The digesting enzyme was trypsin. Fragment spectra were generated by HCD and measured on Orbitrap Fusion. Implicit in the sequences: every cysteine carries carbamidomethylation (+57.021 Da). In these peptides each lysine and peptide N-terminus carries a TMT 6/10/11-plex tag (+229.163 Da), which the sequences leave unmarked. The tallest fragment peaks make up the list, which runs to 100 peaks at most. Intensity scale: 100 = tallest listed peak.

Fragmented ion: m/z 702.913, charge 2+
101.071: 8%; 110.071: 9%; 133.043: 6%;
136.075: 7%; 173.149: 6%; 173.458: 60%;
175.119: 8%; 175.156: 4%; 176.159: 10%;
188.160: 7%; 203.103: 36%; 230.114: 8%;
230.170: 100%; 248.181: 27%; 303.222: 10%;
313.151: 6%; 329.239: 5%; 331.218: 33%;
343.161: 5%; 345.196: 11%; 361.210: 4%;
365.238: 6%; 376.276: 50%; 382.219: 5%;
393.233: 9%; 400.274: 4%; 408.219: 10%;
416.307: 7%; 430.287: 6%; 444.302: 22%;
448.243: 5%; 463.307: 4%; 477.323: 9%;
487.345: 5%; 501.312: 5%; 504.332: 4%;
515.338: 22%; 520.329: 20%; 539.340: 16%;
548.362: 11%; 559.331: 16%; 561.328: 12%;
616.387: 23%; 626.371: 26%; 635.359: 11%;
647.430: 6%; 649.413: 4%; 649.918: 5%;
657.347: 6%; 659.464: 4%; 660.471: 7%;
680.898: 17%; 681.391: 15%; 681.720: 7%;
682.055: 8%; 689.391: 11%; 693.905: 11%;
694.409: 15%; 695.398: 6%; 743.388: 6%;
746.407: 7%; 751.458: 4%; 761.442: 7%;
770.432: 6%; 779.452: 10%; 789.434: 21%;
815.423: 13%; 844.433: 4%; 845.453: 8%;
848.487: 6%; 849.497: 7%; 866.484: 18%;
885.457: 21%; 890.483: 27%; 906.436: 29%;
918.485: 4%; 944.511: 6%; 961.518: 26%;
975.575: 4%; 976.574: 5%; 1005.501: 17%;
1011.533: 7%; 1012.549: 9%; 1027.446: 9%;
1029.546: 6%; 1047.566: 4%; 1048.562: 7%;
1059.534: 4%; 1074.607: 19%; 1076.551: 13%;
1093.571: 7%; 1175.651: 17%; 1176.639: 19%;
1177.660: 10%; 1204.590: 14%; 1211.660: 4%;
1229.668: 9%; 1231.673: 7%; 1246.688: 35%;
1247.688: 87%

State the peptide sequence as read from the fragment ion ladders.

Precursor (2+) at m/z 702.913: neutral mass 1403.811 Da.

The y ions, taken from the C-terminus, build up from water plus a proton (19.018):
y1 376.276: +357.258 = K(+229.16)
y2 539.340: +163.064 = Y
y3 626.371: +87.031 = S
y4 789.434: +163.063 = Y
y5 890.483: +101.049 = T
y6 961.518: +71.035 = A
y7 1074.607: +113.089 = L/I
How far from the last y ion to MH+? 330.21 = T with the terminal +229.16

b ions read from the N-terminal end; the starting point is a proton (1.007):
b1 331.218: +330.211 = T with the terminal +229.16
b2 444.302: +113.084 = L/I
b3 515.338: +71.036 = A
b4 616.387: +101.049 = T
b5 779.452: +163.065 = Y
b6 866.484: +87.032 = S
b7 1029.546: +163.062 = Y
The gap from the last b ion to the whole peptide (MH+, less water) is 357.26, which corresponds to K(+229.16)

The spectrum matches TLATYSYK, whose calculated mass is 1403.807 Da. Caveat: nothing in these steps tells L from I.

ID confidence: confident, 99%
Marked peaks: 136.08 Y immonium, 230.17 whole tag, 303.22 a1+, 331.22 b1+, 376.28 y1+, 416.31 a2+, 444.30 b2+, 487.35 a3+, 515.34 b3+, 539.34 y2+, 616.39 b4+, 626.37 y3+, 693.91 prec-H2O++, 694.41 prec-H2O++ M+1, 751.46 a5+, 761.44 b5-H2O+, 779.45 b5+, 789.43 y4+, 866.48 b6+, 890.48 y5+, 961.52 y6+, 1011.53 b7-H2O+, 1029.55 b7+, 1074.61 y7+